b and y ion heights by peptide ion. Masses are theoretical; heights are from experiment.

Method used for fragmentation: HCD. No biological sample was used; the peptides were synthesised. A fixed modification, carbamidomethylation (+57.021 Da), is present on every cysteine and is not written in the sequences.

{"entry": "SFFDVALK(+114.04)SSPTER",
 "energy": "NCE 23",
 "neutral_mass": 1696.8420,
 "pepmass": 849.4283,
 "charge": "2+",
 "m_z": [175.119, 235.108, 304.162, 382.176, 405.209, 497.203, 502.262, 516.278, 551.796, 589.294, 596.271, 601.330, 658.844, 667.309, 676.326, 732.378, 762.372, 780.393, 805.912, 918.464, 1022.531, 1031.548, 1102.585, 1109.563, 1196.595, 1201.654, 1293.647, 1316.680, 1463.749, 1523.738],
 "rel": [10.0, 14.0, 3.0, 7.0, 4.0, 35.0, 56.0, 2.0, 5.0, 47.0, 29.0, 11.0, 14.0, 35.0, 100.0, 49.0, 9.0, 29.0, 3.0, 76.0, 47.0, 60.0, 88.0, 20.0, 20.0, 14.0, 1.0, 11.0, 5.0, 5.0],
 "assignment": ["y1", "b2", "y2", "b3", "y3", "b4", "y4", "y8++", "y9++", "y5", "b5", "y10++", "y11++", "b6", "y6", "y12++", "b13++", "b7", "y13++", "y7", "b8", "y8", "y9", "b9", "b10", "y10", "b11", "y11", "y12", "b13"]}

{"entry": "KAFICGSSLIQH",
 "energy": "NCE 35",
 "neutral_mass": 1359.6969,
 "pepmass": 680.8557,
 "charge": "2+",
 "m_z": [156.077, 200.139, 284.135, 347.208, 397.219, 451.213, 460.292, 510.303, 597.336, 620.323, 684.367, 741.389, 764.376, 851.408, 901.420, 964.492, 1014.504, 1077.576, 1161.572, 1205.635, 1232.609],
 "rel": [100.0, 6.0, 13.0, 9.0, 10.0, 2.0, 8.0, 2.0, 2.0, 4.0, 2.0, 10.0, 2.0, 9.0, 14.0, 17.0, 5.0, 11.0, 4.0, 3.0, 2.0],
 "assignment": ["y1", "b2", "y2", "b3", "y3", "y8++", "b4", "y4", "y5", "b5", "y6", "y7", "b7", "b8", "y8", "b9", "y9", "b10", "y10", "b11", "y11"]}

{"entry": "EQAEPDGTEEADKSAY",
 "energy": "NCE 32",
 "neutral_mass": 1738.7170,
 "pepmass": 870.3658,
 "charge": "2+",
 "m_z": [182.081, 253.118, 258.108, 329.146, 458.188, 468.245, 583.272, 641.775, 654.309, 783.352, 912.395, 1070.464, 1282.543, 1411.586, 1482.623],
 "rel": [12.0, 6.0, 37.0, 24.0, 15.0, 12.0, 12.0, 23.0, 12.0, 9.0, 6.0, 13.0, 100.0, 6.0, 12.0],
 "assignment": ["y1", "y2", "b2", "b3", "b4", "y4", "y5", "y12++", "y6", "y7", "y8", "y10", "y12", "y13", "y14"]}

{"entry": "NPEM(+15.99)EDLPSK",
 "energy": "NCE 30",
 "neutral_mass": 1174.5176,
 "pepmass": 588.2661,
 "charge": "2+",
 "m_z": [147.113, 212.103, 234.145, 331.198, 341.146, 444.282, 488.181, 531.245, 559.309, 688.351, 732.250, 835.387, 845.335, 964.429],
 "rel": [17.0, 11.0, 13.0, 79.0, 8.0, 30.0, 2.0, 100.0, 16.0, 19.0, 8.0, 39.0, 7.0, 21.0],
 "assignment": ["y1", "b2", "y2", "y3", "b3", "y4", "b4", "y9++", "y5", "y6", "b6", "y7", "b7", "y8"]}

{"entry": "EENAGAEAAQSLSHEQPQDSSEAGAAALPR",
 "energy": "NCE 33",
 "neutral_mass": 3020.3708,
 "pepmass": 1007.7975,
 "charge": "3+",
 "m_z": [175.119, 259.092, 272.172, 373.135, 385.256, 527.330, 655.389, 685.339, 726.426, 882.419, 942.500, 1025.993, 1029.532, 1144.559, 1161.059, 1289.610, 1369.671, 1497.729, 1626.772],
 "rel": [23.0, 18.0, 34.0, 8.0, 8.0, 8.0, 26.0, 8.0, 34.0, 18.0, 19.0, 6.0, 48.0, 32.0, 7.0, 13.0, 100.0, 8.0, 8.0],
 "assignment": ["y1", "b2", "y2", "b3", "y3", "y5", "y7", "y14++", "y8", "y17++", "y10", "y20++", "y11", "y12", "y23++", "y26++", "y14", "y15", "y16"]}

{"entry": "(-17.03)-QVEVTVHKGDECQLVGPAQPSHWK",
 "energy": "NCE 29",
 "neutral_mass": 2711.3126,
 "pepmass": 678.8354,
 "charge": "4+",
 "m_z": [147.113, 211.108, 327.672, 333.192, 340.150, 391.701, 439.219, 470.251, 475.746, 498.561, 504.257, 538.772, 540.266, 553.791, 557.283, 569.279, 603.293, 639.335, 646.316, 654.336, 683.309, 747.338, 754.377, 776.394, 782.394, 803.880, 818.899, 853.432, 881.925, 904.489, 930.451, 950.484, 965.970, 1007.506, 1076.537, 1106.574, 1606.753],
 "rel": [7.0, 10.0, 19.0, 12.0, 22.0, 1.0, 11.0, 9.0, 16.0, 1.0, 14.0, 2.0, 12.0, 3.0, 8.0, 2.0, 1.0, 1.0, 3.0, 100.0, 6.0, 32.0, 2.0, 5.0, 7.0, 23.0, 2.0, 17.0, 18.0, 1.0, 3.0, 10.0, 3.0, 22.0, 2.0, 5.0, 2.0],
 "assignment": ["y1", "b2", "y5++", "y2", "b3", "y6++", "b4", "y3", "y8++", "b13+++", "y9++", "b10++", "b5", "y10++", "y4", "b15+++", "b11++", "b6", "y17+++", "y5", "b12++", "b13++", "y13++", "b7", "y6", "b14++", "y14++", "y7", "b16++", "b8", "b17++", "y8", "b18++", "y9", "b10", "y10", "b14"]}

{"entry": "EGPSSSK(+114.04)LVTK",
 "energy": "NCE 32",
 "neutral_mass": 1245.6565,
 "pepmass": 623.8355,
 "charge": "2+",
 "m_z": [147.113, 187.071, 248.160, 284.124, 347.229, 371.156, 438.761, 458.188, 460.313, 482.277, 530.803, 559.314, 702.451, 787.358, 789.483, 876.515, 900.442, 963.547, 999.511, 1060.600, 1100.558, 1117.621],
 "rel": [23.0, 4.0, 60.0, 2.0, 24.0, 2.0, 2.0, 1.0, 20.0, 2.0, 100.0, 25.0, 18.0, 1.0, 59.0, 68.0, 3.0, 50.0, 5.0, 10.0, 2.0, 2.0],
 "assignment": ["y1", "b2", "y2", "b3", "y3", "b4", "y7++", "b5", "y4", "y8++", "y9++", "y10++", "y5", "b7", "y6", "y7", "b8", "y8", "b9", "y9", "b10", "y10"]}

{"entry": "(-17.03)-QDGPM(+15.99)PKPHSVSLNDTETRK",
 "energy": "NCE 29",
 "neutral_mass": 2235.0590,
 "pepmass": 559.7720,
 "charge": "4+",
 "m_z": [147.113, 202.634, 227.066, 267.156, 303.214, 317.680, 375.193, 377.165, 381.140, 404.262, 420.861, 432.215, 458.555, 462.904, 488.757, 494.221, 495.255, 496.570, 528.176, 532.273, 533.304, 534.912, 537.737, 537.953, 570.304, 581.807, 587.271, 619.316, 625.323, 630.788, 634.352, 687.330, 693.852, 697.325, 742.379, 744.351, 749.379, 801.865, 850.376, 852.388, 863.422, 987.435, 1063.538, 1173.536],
 "rel": [12.0, 8.0, 6.0, 7.0, 5.0, 100.0, 20.0, 2.0, 25.0, 58.0, 2.0, 13.0, 1.0, 2.0, 5.0, 21.0, 15.0, 2.0, 23.0, 28.0, 89.0, 3.0, 19.0, 4.0, 56.0, 19.0, 14.0, 8.0, 35.0, 58.0, 41.0, 12.0, 7.0, 4.0, 20.0, 23.0, 24.0, 41.0, 3.0, 2.0, 7.0, 3.0, 3.0, 2.0],
 "assignment": ["y1", "y3++", "b2", "y4++", "y2", "y5++", "y6++", "b7++", "b4", "y3", "b12+++", "y7++", "b13+++", "y12+++", "y8++", "b9++", "y13+++", "b14+++", "b5", "y9++", "y4", "b15+++", "b10++", "y14+++", "y15+++", "y10++", "b11++", "y16+++", "y11++", "b12++", "y5", "b13++", "y12++", "b19+++", "y13++", "b14++", "y6", "b15++", "b8", "b16++", "y7", "b9", "y9", "b11"]}

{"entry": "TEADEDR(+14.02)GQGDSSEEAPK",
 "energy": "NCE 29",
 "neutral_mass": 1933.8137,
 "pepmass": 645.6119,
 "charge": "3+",
 "m_z": [231.098, 244.166, 302.135, 315.203, 444.245, 637.802, 660.320, 695.316, 747.352, 759.837, 817.350, 852.869, 917.390, 919.400],
 "rel": [22.0, 7.0, 2.0, 2.0, 1.0, 4.0, 1.0, 6.0, 4.0, 11.0, 22.0, 100.0, 9.0, 3.0],
 "assignment": ["b2", "y2", "b3", "y3", "y4", "y12++", "y6", "y13++", "y7", "y14++", "y15++", "y16++", "y17++", "y9"]}

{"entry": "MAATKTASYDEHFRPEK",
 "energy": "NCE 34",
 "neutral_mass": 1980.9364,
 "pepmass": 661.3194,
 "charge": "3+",
 "m_z": [147.113, 203.085, 274.122, 373.208, 375.170, 407.222, 471.743, 520.740, 529.309, 610.788, 654.304, 676.378, 689.823, 740.347, 762.381, 804.394, 813.437, 854.918, 890.437, 925.955, 942.479, 1040.472, 1057.506, 1220.569, 1307.601, 1378.639, 1479.686],
 "rel": [38.0, 74.0, 30.0, 28.0, 11.0, 29.0, 23.0, 8.0, 23.0, 11.0, 27.0, 49.0, 28.0, 100.0, 8.0, 32.0, 33.0, 28.0, 31.0, 23.0, 25.0, 12.0, 30.0, 18.0, 21.0, 22.0, 16.0],
 "assignment": ["y1", "b2", "b3", "y3", "b4", "y6++", "y7++", "b10++", "y4", "y9++", "y10++", "y5", "y11++", "y12++", "b8", "y13++", "y6", "y14++", "y15++", "y16++", "y7", "b10", "y8", "y9", "y10", "y11", "y12"]}

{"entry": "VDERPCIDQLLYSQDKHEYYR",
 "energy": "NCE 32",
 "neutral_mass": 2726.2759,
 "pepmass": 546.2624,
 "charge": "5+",
 "m_z": [175.119, 215.103, 338.182, 379.169, 384.177, 409.191, 435.711, 448.225, 463.546, 493.224, 500.246, 501.246, 505.738, 557.253, 569.767, 613.283, 613.795, 630.288, 694.815, 743.353, 751.357, 751.869, 757.330, 767.347, 807.899, 870.414, 895.442, 929.442, 985.441, 1010.469, 1113.499, 1114.526, 1138.528, 1225.560, 1226.583],
 "rel": [8.0, 10.0, 5.0, 4.0, 7.0, 2.0, 3.0, 6.0, 6.0, 15.0, 6.0, 16.0, 5.0, 29.0, 7.0, 63.0, 47.0, 16.0, 100.0, 5.0, 39.0, 30.0, 6.0, 26.0, 8.0, 6.0, 10.0, 2.0, 10.0, 8.0, 14.0, 8.0, 3.0, 4.0, 5.0],
 "assignment": ["y1", "b2", "y2", "b6++", "y5++", "y9+++", "b7++", "y6++", "y10+++", "b8++", "b4", "y3", "y7++", "b9++", "y8++", "y9++", "b10++", "y4", "y10++", "y17+++", "y11++", "b12++", "b6", "y5", "y12++", "b7", "y6", "y14++", "b8", "y7", "b9", "y17++", "y8", "y9", "b10"]}

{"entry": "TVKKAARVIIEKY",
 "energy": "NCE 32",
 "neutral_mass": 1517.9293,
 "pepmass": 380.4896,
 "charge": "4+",
 "m_z": [182.081, 201.123, 252.501, 276.655, 310.176, 323.219, 378.248, 427.782, 439.219, 440.278, 446.626, 460.782, 473.301, 484.324, 496.300, 531.819, 540.866, 552.303, 595.866, 605.388, 659.914, 665.387, 755.489, 854.557, 967.641, 1062.631],
 "rel": [100.0, 15.0, 3.0, 4.0, 42.0, 4.0, 14.0, 23.0, 22.0, 28.0, 10.0, 3.0, 26.0, 41.0, 14.0, 23.0, 13.0, 10.0, 37.0, 8.0, 7.0, 2.0, 2.0, 4.0, 2.0, 2.0],
 "assignment": ["y1", "b2", "b7+++", "y4++", "y2", "b9+++", "b7++", "b8++", "y3", "y11+++", "b12+++", "y7++", "y12+++", "b9++", "y8++", "y9++", "b10++", "y4", "y10++", "b11++", "y11++", "y5", "b7", "b8", "b9", "y9"]}

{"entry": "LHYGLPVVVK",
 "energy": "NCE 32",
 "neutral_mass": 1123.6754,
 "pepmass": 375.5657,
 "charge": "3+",
 "m_z": [147.113, 173.128, 246.181, 251.150, 271.189, 341.190, 345.250, 414.214, 444.318, 471.235, 541.371, 584.319],
 "rel": [86.0, 3.0, 73.0, 100.0, 56.0, 2.0, 62.0, 30.0, 43.0, 74.0, 32.0, 63.0],
 "assignment": ["y1", "y3++", "y2", "b2", "y5++", "b6++", "y3", "b3", "y4", "b4", "y5", "b5"]}